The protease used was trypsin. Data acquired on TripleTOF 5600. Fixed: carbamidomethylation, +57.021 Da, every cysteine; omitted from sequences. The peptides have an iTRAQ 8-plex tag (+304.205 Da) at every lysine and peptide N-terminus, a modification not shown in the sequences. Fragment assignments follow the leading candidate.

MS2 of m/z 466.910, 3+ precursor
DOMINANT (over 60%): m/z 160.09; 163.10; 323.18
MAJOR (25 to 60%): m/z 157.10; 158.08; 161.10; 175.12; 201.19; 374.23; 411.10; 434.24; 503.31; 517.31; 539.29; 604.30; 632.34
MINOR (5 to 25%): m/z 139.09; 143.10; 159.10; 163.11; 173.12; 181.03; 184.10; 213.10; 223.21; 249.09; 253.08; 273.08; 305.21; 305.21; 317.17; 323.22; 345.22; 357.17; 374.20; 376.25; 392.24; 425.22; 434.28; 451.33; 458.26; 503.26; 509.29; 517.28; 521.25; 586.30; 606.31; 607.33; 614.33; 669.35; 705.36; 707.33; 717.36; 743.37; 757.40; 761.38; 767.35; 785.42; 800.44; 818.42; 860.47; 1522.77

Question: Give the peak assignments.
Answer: 175.12: y1 +R; 345.22: y3 +GL; 173.12: y3^2+; 632.34: y6 +EGT; 761.38: y7 +E; 392.24: b1 +S; 539.29: b2 +M(ox); 614.33: y6-18; 743.37: y7-18; 305.21: cleaved tag

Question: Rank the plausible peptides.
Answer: SM(ox)VEEGTGLR 0.98

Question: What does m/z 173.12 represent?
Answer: The signal at m/z 173.12 corresponds to y3^2+, namely the last 3 residues (GLR), charge 2+.